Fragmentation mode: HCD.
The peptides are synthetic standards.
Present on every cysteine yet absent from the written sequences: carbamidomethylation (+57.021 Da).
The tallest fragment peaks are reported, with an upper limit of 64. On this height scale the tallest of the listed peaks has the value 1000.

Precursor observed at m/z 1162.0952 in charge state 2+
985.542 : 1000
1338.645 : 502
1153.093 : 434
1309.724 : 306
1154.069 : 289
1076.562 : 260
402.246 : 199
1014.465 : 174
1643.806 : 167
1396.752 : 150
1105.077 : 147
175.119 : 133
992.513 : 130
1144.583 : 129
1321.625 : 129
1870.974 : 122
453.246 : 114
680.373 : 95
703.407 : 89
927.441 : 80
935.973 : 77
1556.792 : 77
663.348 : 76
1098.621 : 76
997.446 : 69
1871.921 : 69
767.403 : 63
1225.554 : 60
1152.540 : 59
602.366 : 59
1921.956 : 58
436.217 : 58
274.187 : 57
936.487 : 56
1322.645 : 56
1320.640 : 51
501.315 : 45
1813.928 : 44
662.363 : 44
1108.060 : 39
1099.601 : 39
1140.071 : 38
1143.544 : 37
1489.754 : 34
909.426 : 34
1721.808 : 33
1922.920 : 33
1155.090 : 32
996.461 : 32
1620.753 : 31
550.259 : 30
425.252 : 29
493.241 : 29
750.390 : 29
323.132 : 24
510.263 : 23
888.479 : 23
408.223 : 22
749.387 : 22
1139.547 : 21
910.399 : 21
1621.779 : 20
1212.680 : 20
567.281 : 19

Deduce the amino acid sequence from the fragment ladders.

For the precursor at m/z 1162.0952 in charge state 2+, the neutral mass is 2322.176 Da.

Take water plus a proton (19.018) as the start and read the y series from the C-terminus:
y1 175.119: +156.101 = R
y2 274.187: +99.068 = V
y3 402.246: +128.059 = Q
y4 501.315: +99.069 = V
y5 602.366: +101.051 = T
y6 703.407: +101.041 = T
y8 888.479: +185.072 = a gap, perhaps A + N, or G + Q
y9 985.542: +97.063 = P
y10 1098.621: +113.079 = L/I
y11 1212.680: +114.059 = N
y12 1309.724: +97.044 = P
y13 1396.752: +87.028 = S
y14 1556.792: +160.040 = C(+57.02)
y15 1643.806: +87.014 = S
y17 1813.928: +170.122 = a gap, perhaps A + V, or G + L/I
Taking the last y ion from MH+ leaves 509.26 = a gap (residues unknown)

b series read N-terminus first; origin at a proton (1.007):
b(n) 453.246: +452.239 = a gap (residues unknown)
b(n) 510.263: +57.017 = G
b(n) 567.281: +57.018 = G
b(n) 680.373: +113.092 = L/I
b(n) 767.403: +87.030 = S
b(n) 927.441: +160.038 = C(+57.02)
b(n) 1014.465: +87.024 = S
b(n) 1225.554: +211.089 = a gap, perhaps N + P
b(n) 1338.645: +113.091 = L/I
b(n) 1721.808: +383.163 = a gap (residues unknown)

Sequence with mass gaps: <452.239>GGLSCSPNLP<185.072>TTVQVR. I and L are not distinguished.

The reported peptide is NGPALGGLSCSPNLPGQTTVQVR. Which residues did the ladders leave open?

The gap of 452.239 is NGPAL, calculated 452.238.
The gap of 185.072 is GQ, calculated 185.080.
Calculated mass 2322.175 Da; observed 2322.176 Da.

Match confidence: firm, 99%
Peak labels: y1+ at 175.119; y2+ at 274.187; y3+ at 402.246; y4+ at 501.315; y5+ at 602.366; y6+ at 703.407; y8+ at 888.479; y9+ at 985.542; y10+ at 1098.621; y11+ at 1212.680; y12+ at 1309.724; y13+ at 1396.752; y14+ at 1556.792; y15+ at 1643.806; y17+ at 1813.928; y18+ at 1870.974; y18++ at 935.973; y19++ at 992.513; y21++ at 1076.562; y22++ at 1105.077; b5+ at 453.246; b6+ at 510.263; b7+ at 567.281; b8+ at 680.373; b9+ at 767.403; b10+ at 927.441; b11+ at 1014.465; b13+ at 1225.554; b14+ at 1338.645; b17+ at 1620.753; b18+ at 1721.808; b20+ at 1921.956; b4-NH3+ at 323.132; b5-NH3+ at 436.217; b6-NH3+ at 493.241; b7-NH3+ at 550.259; b8-H2O+ at 662.363; b8-NH3+ at 663.348; b9-H2O+ at 749.387; b9-NH3+ at 750.390; b10-H2O+ at 909.426; b10-NH3+ at 910.399; b11-H2O+ at 996.461; b11-NH3+ at 997.446; b14-H2O+ at 1320.640; b14-NH3+ at 1321.625; a5+ at 425.252; parent-H2O++ at 1153.093